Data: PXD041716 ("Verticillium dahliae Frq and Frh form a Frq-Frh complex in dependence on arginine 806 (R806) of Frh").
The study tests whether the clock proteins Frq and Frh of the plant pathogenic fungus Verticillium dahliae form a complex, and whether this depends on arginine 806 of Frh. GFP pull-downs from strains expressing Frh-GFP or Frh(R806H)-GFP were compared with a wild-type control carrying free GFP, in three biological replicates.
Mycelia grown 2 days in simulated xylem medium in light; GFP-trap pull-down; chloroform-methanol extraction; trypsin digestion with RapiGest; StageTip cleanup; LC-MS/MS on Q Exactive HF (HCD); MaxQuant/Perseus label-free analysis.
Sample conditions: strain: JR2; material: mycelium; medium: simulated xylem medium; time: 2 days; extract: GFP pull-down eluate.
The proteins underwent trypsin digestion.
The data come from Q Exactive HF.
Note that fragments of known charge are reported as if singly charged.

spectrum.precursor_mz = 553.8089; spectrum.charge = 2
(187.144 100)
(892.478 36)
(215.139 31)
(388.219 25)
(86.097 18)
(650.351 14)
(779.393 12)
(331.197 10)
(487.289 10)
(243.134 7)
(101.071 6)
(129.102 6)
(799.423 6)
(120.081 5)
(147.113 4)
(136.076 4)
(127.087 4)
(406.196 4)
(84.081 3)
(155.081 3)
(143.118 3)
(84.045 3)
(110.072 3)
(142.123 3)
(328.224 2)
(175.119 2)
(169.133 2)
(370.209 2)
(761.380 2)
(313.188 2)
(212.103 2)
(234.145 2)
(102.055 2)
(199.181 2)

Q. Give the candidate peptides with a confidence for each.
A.
1. TILEYVGPSK [99%]

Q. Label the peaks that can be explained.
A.
m/z 84.045: Imm-E-18
m/z 84.081: Imm-K-17
m/z 86.097: Imm-L/I
m/z 102.055: Imm-E
m/z 127.087: internal-GP-28
m/z 129.102: y1-18
m/z 136.076: Imm-Y
m/z 147.113: y1
m/z 155.081: internal-GP
m/z 187.144: a2
m/z 215.139: b2
m/z 234.145: y2
m/z 243.134: internal-LE
m/z 313.188: y3-18
m/z 328.224: b3
m/z 331.197: y3
m/z 370.209: y4-18
m/z 388.219: y4
m/z 406.196: internal-LEY
m/z 487.289: y5
m/z 650.351: y6
m/z 761.380: y7-18
m/z 779.393: y7
m/z 892.478: y8

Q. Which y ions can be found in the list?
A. y1, y2, y3, y4, y5, y6, y7 and y8.

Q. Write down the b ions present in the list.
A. b2 and b3.

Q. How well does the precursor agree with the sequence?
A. The theoretical value, m/z 553.8082, yields a relative error of +1.2 ppm.

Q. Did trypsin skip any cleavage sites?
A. Count: 0.